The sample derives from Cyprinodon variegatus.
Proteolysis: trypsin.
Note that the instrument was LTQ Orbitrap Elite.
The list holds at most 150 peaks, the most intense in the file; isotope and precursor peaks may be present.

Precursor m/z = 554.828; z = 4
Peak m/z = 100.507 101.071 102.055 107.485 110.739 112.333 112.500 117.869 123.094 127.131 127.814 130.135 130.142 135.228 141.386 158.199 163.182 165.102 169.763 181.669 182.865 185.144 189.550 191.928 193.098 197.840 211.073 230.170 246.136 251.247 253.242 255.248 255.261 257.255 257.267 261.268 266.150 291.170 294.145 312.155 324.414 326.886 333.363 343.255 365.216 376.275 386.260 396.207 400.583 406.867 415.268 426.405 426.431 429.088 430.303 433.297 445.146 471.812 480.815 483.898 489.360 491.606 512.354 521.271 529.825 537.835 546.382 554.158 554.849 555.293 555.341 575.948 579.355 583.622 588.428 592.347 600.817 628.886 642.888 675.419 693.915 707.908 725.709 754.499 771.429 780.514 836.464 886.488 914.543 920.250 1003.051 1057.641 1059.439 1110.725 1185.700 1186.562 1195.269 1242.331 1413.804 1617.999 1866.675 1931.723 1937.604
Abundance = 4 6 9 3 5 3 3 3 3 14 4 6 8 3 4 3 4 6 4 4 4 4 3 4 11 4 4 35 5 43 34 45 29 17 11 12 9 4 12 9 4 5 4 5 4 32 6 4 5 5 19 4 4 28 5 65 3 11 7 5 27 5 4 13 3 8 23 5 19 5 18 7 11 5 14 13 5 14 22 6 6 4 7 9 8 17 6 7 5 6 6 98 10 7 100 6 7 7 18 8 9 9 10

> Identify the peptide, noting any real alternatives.
- [TMT6plex]-QNK[TMT6plex]LDQVEQELGK[TMT6plex] - 0.99

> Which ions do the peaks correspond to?
ion	m/z
Q immonium	101.07
E immonium	102.06
reporter ion	127.13
reporter ion	130.14
reporter ion	130.14
whole tag	230.17
y1	376.28
b3 2+	415.27
y2	433.30
b4 2+	471.81
y3	546.38
b7 2+	642.89
y4	675.42
b5	1057.64
b6	1185.70
b8	1413.80

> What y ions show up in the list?
y1, y2, y3 and y4.